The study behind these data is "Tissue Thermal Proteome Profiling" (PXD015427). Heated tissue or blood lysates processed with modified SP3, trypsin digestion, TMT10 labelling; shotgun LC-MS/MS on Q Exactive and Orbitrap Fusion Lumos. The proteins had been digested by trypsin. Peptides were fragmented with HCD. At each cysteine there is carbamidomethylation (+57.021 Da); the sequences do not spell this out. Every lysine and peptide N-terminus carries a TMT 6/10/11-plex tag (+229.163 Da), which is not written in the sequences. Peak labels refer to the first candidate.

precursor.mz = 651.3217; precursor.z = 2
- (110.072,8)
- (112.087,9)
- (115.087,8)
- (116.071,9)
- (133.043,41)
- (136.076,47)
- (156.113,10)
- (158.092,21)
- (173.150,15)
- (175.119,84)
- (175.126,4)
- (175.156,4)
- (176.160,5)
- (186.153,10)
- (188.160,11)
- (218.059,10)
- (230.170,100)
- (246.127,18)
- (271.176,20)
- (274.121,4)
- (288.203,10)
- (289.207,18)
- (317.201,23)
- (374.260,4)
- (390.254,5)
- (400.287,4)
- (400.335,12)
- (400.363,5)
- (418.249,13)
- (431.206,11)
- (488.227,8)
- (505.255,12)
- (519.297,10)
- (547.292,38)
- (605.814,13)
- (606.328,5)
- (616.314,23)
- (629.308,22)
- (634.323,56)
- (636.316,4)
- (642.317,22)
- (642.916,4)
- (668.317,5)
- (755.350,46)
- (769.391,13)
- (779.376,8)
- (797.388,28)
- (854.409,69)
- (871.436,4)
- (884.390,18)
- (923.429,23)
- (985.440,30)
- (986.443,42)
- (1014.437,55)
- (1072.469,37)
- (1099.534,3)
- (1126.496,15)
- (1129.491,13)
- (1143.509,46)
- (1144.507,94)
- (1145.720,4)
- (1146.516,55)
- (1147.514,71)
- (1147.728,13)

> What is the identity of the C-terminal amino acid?
R = arginine.

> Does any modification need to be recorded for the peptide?
None.

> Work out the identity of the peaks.
y1 +R	175.119
y2 +I	288.203
y4 +GC	505.255
y5 +Y	668.317
y6 +S	755.350
y7 +E	884.390
y8 +T	985.440
b1 +S	317.201
b2 +T	418.249
b3 +E	547.292
b4 +S	634.323
b5 +Y	797.388
b6 +G	854.409
b7 +C	1014.437
y1-17	158.092
y2-17	271.176
y3-17	431.206
y4-17	488.227
b4-18	616.314
b5-18	779.376
a1	289.207
a2	390.254
a3	519.297
a4	606.328
a5	769.391
a7	986.443
prec-18^2+	642.317
internal GC	218.059
internal CI-28	246.127
internal CI	274.121
R-17 immonium	112.087
C(cam) immonium	133.043
Y immonium	136.076
whole tag	230.170

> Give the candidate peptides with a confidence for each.
STESYGCIR
ID confidence: 0.99
Could also be: none

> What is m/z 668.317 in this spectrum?
What appears at m/z 668.317 is y5, namely the last 5 residues (YGCIR), charge 1+.